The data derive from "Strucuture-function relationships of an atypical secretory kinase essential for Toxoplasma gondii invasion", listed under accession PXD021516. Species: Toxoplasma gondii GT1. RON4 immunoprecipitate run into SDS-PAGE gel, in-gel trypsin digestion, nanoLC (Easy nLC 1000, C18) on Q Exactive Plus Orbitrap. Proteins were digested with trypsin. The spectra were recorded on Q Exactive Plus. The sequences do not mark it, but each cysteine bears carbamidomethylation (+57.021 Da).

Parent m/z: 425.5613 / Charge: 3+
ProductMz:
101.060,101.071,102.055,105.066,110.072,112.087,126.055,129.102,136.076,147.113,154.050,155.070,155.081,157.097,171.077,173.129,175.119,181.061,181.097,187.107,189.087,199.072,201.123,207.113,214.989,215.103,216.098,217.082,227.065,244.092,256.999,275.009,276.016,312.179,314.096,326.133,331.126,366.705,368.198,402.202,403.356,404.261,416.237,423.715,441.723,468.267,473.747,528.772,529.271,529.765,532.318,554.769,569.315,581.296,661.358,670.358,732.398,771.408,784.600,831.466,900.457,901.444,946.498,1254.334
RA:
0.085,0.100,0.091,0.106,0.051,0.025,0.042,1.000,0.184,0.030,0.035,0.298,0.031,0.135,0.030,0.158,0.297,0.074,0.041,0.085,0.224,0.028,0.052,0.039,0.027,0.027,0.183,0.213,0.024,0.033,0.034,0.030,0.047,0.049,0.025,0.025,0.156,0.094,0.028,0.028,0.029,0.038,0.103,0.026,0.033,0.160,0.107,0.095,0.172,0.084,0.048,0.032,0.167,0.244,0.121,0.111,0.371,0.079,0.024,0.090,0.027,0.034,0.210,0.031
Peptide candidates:
  ISQDVAEQTKR: very high, 99%
Modifications: none | Elemental formula: C52H91N17O20 | Calculated mass: 1273.6626 Da | Error: -0.4 ppm | Species: Toxoplasma gondii | Precursor neutral mass: 1273.662 Da | Residues whose order the peaks leave open: T9-K10
Annotation: 175.119 y1+; 404.261 y3+; 532.318 y4+; 661.358 y5+; 732.398 y6+; 366.705 y6++; 831.466 y7+; 416.237 y7++; 946.498 y8+; 473.747 y8++; 581.296 y10++; 201.123 b2+; 528.772 y9-H2O++; 529.271 y9-NH3++; 173.129 a2+; 331.126 int. SQD; 101.071 Q immonium; 102.055 E immonium; 112.087 R-NH3 immonium